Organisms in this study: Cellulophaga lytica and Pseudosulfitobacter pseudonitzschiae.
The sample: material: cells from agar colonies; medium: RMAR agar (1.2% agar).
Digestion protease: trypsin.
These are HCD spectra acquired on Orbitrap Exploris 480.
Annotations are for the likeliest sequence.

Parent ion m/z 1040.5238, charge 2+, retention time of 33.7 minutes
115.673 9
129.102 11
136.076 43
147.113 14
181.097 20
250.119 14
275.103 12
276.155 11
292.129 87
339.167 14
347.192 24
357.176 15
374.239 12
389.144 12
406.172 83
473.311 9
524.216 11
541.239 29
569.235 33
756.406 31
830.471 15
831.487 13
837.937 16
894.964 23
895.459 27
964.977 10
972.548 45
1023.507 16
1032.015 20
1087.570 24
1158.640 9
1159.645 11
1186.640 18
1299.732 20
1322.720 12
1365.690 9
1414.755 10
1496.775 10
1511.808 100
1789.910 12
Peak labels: {"y1-H2O": 129.102, "immonium Y": 136.076, "y1": 147.113, "b2-NH3": 275.103, "y2": 276.155, "b2": 292.129, "int. NEI-H2O": 339.167, "y3": 347.192, "int. NEI": 357.176, "b3-NH3": 389.144, "b3": 406.172, "a4": 541.239, "b4": 569.235, "y13^2": 756.406, "y14^2": 837.937, "y15^2": 894.964, "y15^2 M+1": 895.459, "y8": 972.548, "precursor-NH3^2": 1032.015, "y9": 1087.570, "y10": 1186.640, "y11": 1299.732, "y12": 1414.755, "y13": 1511.808}
Peptide call: YQNYPDIVDLRNEIAEK (confident, 99%)
Elemental formula: C92H142N24O31; Calculated monoisotopic mass: 2079.0273 Da; Error: +2.8 ppm; Explained intensity: 79%; Backbone bonds with an ion: 11 of 16; Protein's organism: Cellulophaga lytica; Precursor neutral mass: 2079.033 Da; Order not shown by the fragments: Y1-Q2, L10-I14